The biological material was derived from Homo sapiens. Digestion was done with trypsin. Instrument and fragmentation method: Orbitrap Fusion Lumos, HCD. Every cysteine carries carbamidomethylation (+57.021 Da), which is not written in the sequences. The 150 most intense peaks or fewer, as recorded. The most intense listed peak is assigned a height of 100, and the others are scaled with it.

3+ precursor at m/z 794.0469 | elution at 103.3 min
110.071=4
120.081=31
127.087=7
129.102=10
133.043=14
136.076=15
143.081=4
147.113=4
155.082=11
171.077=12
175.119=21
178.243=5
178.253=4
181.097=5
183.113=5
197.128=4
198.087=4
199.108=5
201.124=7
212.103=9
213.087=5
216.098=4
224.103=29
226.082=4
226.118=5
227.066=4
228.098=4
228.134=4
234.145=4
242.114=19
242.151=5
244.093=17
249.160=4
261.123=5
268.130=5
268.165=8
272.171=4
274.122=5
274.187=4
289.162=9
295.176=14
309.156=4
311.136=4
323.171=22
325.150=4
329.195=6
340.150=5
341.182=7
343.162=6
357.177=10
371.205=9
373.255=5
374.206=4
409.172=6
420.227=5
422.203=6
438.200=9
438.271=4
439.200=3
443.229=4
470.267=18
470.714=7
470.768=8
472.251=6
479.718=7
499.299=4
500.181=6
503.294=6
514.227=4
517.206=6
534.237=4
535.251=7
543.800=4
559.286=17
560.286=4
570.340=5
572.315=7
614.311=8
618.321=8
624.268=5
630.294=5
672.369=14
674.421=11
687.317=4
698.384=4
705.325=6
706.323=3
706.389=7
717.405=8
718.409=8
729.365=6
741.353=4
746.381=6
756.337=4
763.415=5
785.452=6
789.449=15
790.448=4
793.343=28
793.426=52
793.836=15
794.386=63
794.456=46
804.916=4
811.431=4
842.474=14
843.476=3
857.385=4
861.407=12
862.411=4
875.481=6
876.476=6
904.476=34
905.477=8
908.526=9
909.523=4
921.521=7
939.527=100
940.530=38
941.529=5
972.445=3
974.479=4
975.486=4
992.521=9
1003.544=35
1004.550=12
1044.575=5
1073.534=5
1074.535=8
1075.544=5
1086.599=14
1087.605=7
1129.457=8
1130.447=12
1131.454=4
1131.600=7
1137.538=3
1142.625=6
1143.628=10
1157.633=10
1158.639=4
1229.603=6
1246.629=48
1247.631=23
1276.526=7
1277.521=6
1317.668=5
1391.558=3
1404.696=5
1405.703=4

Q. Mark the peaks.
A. 147.113 = y(1) +K, 234.145 = y(2) +S, 371.205 = y(3) +H, 472.251 = y(4) +T, 559.286 = y(5) +S, 672.369 = y(6) +I, 785.452 = y(7) +L, 842.474 = y(8) +G, 939.527 = y(9) +P, 470.267 = y(9)^2, 1086.599 = y(10) +F, 543.800 = y(10)^2, 1157.633 = y(11) +A, 1317.668 = y(12) +C, 1404.696 = y(13) +S, 244.093 = b(2) +QD, 357.177 = b(3) +L, 517.206 = b(4) +C, 630.294 = b(5) +L, 687.317 = b(6) +G, 129.102 = y(1)-18, 921.521 = y(9)-18, 226.082 = b(2)-18, 227.066 = b(2)-17, 340.150 = b(3)-17, 500.181 = b(4)-17, 756.337 = b(7)-18, 857.385 = b(8)-18, 1276.526 = b(12)-18, 216.098 = a(2), 268.165 = int PGL, 110.071 = imm H, 120.081 = imm F, 133.043 = imm C(cam), 470.768 = y(9)^2+i, 560.286 = y(5)+i, 843.476 = y(8)+i, 940.530 = y(9)+i, 941.529 = y(9)+2i, 1087.605 = y(10)+i, 1158.639 = y(11)+i, 1277.521 = b(12)-18+i, 1405.703 = y(13)+i

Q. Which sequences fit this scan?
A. QDLCLGSTTSCAFPGLISTHSK
Chance of being right: 99%

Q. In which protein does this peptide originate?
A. HHIP-like protein 2 (HHIPL2, Q6UWX4), residues 543 to 564.